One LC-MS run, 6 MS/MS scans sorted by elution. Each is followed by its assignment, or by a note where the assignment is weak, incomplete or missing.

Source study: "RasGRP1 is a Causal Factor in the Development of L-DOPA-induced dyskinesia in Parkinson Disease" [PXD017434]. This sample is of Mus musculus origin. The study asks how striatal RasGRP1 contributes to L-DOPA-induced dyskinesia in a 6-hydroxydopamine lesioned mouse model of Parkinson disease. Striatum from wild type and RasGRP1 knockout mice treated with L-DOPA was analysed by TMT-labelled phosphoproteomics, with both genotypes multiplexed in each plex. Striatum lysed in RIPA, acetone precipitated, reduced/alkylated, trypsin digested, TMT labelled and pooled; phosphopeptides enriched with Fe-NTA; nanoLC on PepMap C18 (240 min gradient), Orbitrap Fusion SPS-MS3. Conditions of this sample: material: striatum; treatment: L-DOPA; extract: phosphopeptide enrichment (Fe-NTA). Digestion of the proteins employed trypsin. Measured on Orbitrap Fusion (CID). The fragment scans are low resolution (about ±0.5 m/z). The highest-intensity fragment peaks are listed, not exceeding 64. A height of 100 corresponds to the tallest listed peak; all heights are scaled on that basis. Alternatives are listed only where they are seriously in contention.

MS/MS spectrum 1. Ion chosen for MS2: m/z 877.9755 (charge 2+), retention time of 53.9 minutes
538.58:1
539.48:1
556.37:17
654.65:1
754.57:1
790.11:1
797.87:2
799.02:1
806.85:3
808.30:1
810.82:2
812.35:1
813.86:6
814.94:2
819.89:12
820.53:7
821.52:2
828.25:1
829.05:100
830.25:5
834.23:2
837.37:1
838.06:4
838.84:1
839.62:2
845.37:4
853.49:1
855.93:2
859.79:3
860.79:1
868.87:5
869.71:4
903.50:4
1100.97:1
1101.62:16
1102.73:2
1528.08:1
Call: (+229.16)-RST(+79.97)PTPELTSK(+229.16)
Certainty: moderate
Also possible: (+229.16)-RS(+79.97)TPTPELTSK(+229.16), very low
These differ only in where the modification sits.
Species: Mus musculus
Peak annotations, assuming the first:
ion	m/z
y6	903.50
y8	1101.62
b3-H3PO4	556.37
b5-H3PO4	754.57
b5-H2O	834.23
p-H3PO4^2	829.05
p-H2O^2	868.87
y8 13C	1102.73

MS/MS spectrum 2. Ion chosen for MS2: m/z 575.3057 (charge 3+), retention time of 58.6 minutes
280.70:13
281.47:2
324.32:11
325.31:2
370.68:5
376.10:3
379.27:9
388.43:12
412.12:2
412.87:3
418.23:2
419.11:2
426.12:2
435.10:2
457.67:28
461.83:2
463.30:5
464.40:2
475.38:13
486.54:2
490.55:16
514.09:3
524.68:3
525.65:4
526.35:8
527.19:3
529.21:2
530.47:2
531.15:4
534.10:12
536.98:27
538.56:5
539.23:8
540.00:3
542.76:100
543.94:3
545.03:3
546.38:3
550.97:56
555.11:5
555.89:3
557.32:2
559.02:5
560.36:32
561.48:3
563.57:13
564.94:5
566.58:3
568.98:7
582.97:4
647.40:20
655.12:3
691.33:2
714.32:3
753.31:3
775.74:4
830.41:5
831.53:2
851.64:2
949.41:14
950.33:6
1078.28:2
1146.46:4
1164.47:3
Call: (+229.16)-STPAS(+79.97)PVQSPSK(+229.16)
Certainty: high
Elemental formula: C66[13C]8H125N16[15N]2O26P | Monoisotopic mass: 1722.8959 Da | Species: Mus musculus | Order not shown by the fragments: S1-T2, P3-S5, P6-V7, S11-K12
Peak annotations:
ion	m/z
y2	463.30
y3	560.36
y3^2	280.70
y4	647.40
y4^2	324.32
y5^2	388.43
y7^2	486.54
b2	418.23
b5	753.31
b7	949.41
b7^2	475.38
b8^2	539.23
b9	1164.47
b7-H3PO4	851.64
b8-H3PO4^2	490.55
b9-H3PO4^2	534.10
p-H3PO4^3	542.76
y3 13C	561.48
b7 13C	950.33

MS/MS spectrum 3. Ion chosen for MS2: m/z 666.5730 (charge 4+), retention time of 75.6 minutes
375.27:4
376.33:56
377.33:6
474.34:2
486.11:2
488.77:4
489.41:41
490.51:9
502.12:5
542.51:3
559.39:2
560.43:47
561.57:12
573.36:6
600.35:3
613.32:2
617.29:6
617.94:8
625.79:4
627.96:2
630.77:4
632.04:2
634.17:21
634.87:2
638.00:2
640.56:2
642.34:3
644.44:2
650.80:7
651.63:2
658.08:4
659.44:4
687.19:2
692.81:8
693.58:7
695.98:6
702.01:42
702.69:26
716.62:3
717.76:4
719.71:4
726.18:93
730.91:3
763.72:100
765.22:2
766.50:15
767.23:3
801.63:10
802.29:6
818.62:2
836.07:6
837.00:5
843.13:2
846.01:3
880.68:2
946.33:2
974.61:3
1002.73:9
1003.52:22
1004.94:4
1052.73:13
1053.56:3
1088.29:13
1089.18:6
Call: (+229.16)-NHPGSDTS(+79.97)PEAEASSGGGGVALK(+229.16)
Certainty: moderate
Also possible: (+229.16)-NHPGSDT(+79.97)SPEAEASSGGGGVALK(+229.16), very low; (+229.16)-NHPGS(+79.97)DTSPEAEASSGGGGVALK(+229.16), very low
These differ only in where the modification sits.
Species: Mus musculus
Peak annotations, assuming the first:
ion	m/z
y1	376.33
y2	489.41
y3	560.43
y4	659.44
y5	716.62
b11^2	702.01
b12^2	766.50
b13^2	801.63
b19^2	1002.73
b20^2	1052.73
b21^2	1088.29
y1 13C	377.33
y2 13C	490.51
y3 13C	561.57

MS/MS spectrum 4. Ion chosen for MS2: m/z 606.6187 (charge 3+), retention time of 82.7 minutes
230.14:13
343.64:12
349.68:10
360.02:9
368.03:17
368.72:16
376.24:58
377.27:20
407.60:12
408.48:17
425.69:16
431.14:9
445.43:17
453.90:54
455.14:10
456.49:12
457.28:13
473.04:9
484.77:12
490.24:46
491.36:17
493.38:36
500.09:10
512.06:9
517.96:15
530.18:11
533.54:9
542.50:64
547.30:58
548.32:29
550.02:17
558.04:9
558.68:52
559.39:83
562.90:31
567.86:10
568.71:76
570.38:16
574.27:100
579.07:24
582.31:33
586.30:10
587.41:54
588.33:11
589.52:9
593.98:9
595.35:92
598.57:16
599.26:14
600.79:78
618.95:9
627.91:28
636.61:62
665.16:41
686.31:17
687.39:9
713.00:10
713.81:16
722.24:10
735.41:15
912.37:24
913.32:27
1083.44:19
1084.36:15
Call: (+229.16)-SNS(+79.97)WQGNMGGNK(+229.16)
Certainty: low
Also possible: (+229.16)-S(+79.97)NSWQGNMGGNK(+229.16), low
These differ only in where the modification sits.
Species: Mus musculus
Peak annotations, assuming the first:
ion	m/z
y1	376.24
y2	490.24
y3	547.30
y5	735.41
y6^2	425.69
y7^2	453.90
y8^2	517.96
b2	431.14
b5	912.37
b7	1083.44
b7^2	542.50
b9^2	636.61
b10^2	665.16
b11^2	722.24
y4-H2O	586.30
b4-H3PO4	686.31
b7-H3PO4^2	493.38
b8-H3PO4^2	558.68
b9-H3PO4^2	587.41
b11-H2O^2	713.00
p-H3PO4^3	574.27
p-H2O^3	600.79
y1 13C	377.27
y2 13C	491.36
b4-H3PO4 13C	687.39
b7 13C	1084.36

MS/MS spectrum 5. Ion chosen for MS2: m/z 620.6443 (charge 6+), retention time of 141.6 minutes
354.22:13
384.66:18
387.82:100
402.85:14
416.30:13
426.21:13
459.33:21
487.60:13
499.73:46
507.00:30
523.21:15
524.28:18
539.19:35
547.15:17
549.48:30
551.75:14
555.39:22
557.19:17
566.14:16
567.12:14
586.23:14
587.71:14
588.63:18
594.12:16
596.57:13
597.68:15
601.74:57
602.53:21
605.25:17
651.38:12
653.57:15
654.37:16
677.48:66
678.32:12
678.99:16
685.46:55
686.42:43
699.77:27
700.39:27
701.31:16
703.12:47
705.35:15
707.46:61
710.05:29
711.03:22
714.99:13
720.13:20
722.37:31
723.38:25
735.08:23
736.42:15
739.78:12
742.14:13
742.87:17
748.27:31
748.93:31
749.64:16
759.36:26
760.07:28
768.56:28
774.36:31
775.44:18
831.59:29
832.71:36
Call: (+229.16)-EQVVT(+79.97)PPAASDIPADSPAPAPPGPTGSAGPPGPPGPR
Certainty: moderate
Also possible: (+229.16)-EQVVTPPAASDIPADS(+79.97)PAPAPPGPTGSAGPPGPPGPR, very low; (+229.16)-EQVVTPPAAS(+79.97)DIPADSPAPAPPGPTGSAGPPGPPGPR, very low
These differ only in where the modification sits.
Species: Mus musculus
Peak annotations, assuming the first:
ion	m/z
y4	426.21
y7	677.48
y8	774.36
y8^2	387.82
y9	831.59
y19^2	832.71
b4	685.46
b5-H3PO4	768.56
a2	459.33
y7 13C	678.32
y8 13C	775.44

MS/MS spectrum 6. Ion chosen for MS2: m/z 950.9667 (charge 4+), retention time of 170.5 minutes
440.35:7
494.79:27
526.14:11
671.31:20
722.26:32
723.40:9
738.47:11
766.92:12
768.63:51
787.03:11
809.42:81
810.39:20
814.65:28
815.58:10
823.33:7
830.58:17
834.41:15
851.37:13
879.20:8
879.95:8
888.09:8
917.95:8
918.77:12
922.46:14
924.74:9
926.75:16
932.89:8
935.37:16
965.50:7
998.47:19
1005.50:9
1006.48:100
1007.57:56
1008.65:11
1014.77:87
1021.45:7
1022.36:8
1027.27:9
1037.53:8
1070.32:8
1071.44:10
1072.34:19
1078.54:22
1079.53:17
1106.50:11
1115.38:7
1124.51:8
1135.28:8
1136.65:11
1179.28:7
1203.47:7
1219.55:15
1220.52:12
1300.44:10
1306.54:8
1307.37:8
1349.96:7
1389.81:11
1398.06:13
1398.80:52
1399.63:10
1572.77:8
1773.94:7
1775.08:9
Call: (+229.16)-SSPGLYTAPVQDSLQPTAVSPTYSSDISPVS(+79.97)PSR
Certainty: moderate
Also possible: (+229.16)-SSPGLYTAPVQDSLQPTAVSPTYSSDISPVSPS(+79.97)R, very low
These differ only in where the modification sits.
Species: Mus musculus
Peak annotations, assuming the first:
ion	m/z
y4	526.14
y6	722.26
y7	809.42
y8	922.46
y9	1037.53
y10	1124.51
y13^2	738.47
y14	1572.77
y14^2	787.03
y16^2	879.95
y19^2	1014.77
y20^2	1078.54
y21^2	1135.28
y25^2	1349.96
y26^2	1398.06
b5	671.31
b6	834.41
b7	935.37
b8	1006.48
b13^2	766.92
b14^2	823.33
b15	1773.94
b18^2	1022.36
b19^2	1071.44
b20^2	1115.38
y19-H3PO4^2	965.50
y19-H2O^2	1005.50
y24^2 or y25-H3PO4^2	1300.44
p-H3PO4^4	926.75
y6 13C	723.40
y7 13C	810.39
b8 13C	1007.57
b15 13C	1775.08